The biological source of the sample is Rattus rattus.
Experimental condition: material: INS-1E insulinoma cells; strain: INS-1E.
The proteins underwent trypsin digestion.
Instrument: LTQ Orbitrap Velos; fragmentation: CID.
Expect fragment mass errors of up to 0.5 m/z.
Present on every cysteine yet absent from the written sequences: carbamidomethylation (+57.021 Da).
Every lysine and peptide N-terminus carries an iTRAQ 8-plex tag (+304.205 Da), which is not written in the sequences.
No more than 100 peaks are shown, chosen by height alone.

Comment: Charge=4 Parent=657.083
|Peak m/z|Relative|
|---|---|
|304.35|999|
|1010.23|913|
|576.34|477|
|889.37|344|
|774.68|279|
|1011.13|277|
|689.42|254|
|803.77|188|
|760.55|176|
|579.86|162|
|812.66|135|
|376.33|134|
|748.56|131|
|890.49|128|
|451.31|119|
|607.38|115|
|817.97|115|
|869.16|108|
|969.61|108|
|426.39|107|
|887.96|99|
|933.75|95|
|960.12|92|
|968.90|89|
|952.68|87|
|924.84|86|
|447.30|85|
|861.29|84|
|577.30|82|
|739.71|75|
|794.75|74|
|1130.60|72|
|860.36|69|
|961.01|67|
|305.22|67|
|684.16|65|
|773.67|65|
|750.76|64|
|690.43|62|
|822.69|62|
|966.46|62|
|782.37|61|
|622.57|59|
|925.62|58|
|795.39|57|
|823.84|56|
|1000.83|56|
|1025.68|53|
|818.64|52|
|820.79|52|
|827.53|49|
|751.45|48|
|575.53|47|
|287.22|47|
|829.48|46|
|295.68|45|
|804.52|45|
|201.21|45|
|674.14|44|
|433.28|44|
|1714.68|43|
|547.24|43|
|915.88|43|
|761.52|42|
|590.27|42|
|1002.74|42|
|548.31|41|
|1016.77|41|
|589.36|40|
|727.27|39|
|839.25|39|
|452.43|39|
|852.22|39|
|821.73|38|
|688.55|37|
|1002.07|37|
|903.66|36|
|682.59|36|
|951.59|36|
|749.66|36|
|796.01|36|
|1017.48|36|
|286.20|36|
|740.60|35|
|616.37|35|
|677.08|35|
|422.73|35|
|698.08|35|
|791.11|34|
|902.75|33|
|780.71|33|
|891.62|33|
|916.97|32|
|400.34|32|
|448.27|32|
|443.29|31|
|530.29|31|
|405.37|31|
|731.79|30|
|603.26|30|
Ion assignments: 607.38 [y4]; 426.39 [y6(2+) +ED]; 698.08 [y10(2+)]; 748.56 [y11(2+) +T]; 812.66 [y12(2+) +Q]; 869.16 [y13(2+) +I]; 579.86 [y13(3+)]; 933.75 [y14(2+) +E]; 968.90 [y15(2+) +A]; 1025.68 [y16(2+) +L]; 376.33 [b1 +A]; 447.30 [b2 +A]; 576.34 [b3 +E]; 689.42 [b4 +L]; 760.55 [b5 +A]; 889.37 [b6 +E]; 1002.74 [b7 +I]; 1130.60 [b8 +Q]; 616.37 [b9(2+) +T]; 887.96 [b13(2+)]; 952.68 [b14(2+) +E]; 1010.23 [b15(2+) +D]; 817.97 [b18(3+) +FRE]; 286.20 [y2-18]; 443.29 [y3-17]; 589.36 [y4-18]; 960.12 [y15-18(2+)]; 304.35 [y4(2+) or y2]; 448.27 [b2 iso1]; 577.30 [b3 iso1]; 690.43 [b4 iso1]; 761.52 [b5 iso1]; 890.49 [b6 iso1]
Matches:
1. AAELAEIQTEEREEDFRER (confidence 99%)
PTMs: only the fixed ones | Molecular formula: C103[13C]7H177N32[15N]O41 | Monoisotopic mass: 2624.2985 Da | Explained intensity: 58% | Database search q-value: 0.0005